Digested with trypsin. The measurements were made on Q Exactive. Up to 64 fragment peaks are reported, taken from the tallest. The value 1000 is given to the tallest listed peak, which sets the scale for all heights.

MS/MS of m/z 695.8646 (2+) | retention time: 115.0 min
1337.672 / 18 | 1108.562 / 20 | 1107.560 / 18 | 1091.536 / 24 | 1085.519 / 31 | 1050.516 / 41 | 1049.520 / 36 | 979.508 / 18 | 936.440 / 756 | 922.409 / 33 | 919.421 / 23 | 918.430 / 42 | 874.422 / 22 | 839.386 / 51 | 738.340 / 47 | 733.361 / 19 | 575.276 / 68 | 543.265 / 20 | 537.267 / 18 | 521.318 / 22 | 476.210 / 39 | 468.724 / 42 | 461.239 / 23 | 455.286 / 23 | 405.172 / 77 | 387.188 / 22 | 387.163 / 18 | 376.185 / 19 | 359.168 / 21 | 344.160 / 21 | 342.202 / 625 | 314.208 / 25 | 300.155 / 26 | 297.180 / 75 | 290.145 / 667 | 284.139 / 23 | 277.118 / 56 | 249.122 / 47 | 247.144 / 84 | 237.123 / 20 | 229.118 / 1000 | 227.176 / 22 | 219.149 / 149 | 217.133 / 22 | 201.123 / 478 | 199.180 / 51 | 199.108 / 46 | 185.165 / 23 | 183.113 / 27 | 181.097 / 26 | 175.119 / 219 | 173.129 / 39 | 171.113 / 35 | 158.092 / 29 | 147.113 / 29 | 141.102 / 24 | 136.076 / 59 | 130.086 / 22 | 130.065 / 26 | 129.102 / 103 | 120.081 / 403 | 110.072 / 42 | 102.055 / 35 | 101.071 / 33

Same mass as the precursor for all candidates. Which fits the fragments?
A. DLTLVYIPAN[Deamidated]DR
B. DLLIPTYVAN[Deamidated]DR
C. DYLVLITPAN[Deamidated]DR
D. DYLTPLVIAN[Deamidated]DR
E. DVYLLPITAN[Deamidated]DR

Answer B: DLLIPTYVAN[Deamidated]DR.

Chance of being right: 99%
Ions assigned: {"y1 +R": 175.119, "y2 +D": 290.145, "y3 +N[Deamidated]": 405.172, "y4 +A": 476.210, "y5 +V": 575.276, "y6 +Y": 738.340, "y7 +T": 839.386, "y8 +P": 936.440, "y8++": 468.724, "y9 +I": 1049.520, "b2 +DL": 229.118, "b3 +L": 342.202, "b4 +I": 455.286, "y1-NH3": 158.092, "y3-H2O": 387.163, "y8-H2O": 918.430, "y8-NH3": 919.421, "a2": 201.123, "a3": 314.208, "int VA": 171.113, "int PT-H2O": 181.097, "int PT": 199.108, "int LL-CO": 199.180, "int LL": 227.176, "int PTYV": 461.239, "Imm-Y": 136.076, "y9 iso1": 1050.516}